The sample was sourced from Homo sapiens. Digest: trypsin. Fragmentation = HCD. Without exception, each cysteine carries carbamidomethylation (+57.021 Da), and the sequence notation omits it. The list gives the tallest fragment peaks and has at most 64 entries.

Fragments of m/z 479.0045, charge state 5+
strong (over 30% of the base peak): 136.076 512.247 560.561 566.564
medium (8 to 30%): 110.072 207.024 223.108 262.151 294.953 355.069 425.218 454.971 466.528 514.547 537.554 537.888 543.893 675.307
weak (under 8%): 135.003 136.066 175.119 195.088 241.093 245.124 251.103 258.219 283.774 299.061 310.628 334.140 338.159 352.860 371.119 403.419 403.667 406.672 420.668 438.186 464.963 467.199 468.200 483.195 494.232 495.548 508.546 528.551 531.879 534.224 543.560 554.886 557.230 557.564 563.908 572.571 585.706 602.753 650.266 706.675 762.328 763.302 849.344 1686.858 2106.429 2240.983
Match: HGSGSGHSSSHGQHGSGSSYSYSR picked at isotope +1
Est. probability: 90%
Other possibilities: n/a
Mods: none
Explained intensity: 54%
Cleavages seen: 11 of 23
Source protein: Hornerin (HRNR, Q86YZ3)
Neutral mass: 2389.986 Da (M+1 peak)
Order not fixed by the main ion series: H1-G2, S3-G6, S8-G15, S16-G17
Explained peaks:
Imm-H	110.072
Imm-Y	136.076
y1	175.119
b2	195.088
int. SY-CO	223.108
y2-NH3	245.124
int. SY	251.103
y2	262.151
b7(2+)	310.628
y5(2+)	338.159
y3	425.218
b15(3+)	466.528
b6	483.195
y4-H2O	494.232
y4	512.247
b17(3+)	514.547
b18(3+)	543.560
b18(3+) 13C	543.893
b19(3+)	572.571
y5	675.307
b19-H2O(2+)	849.344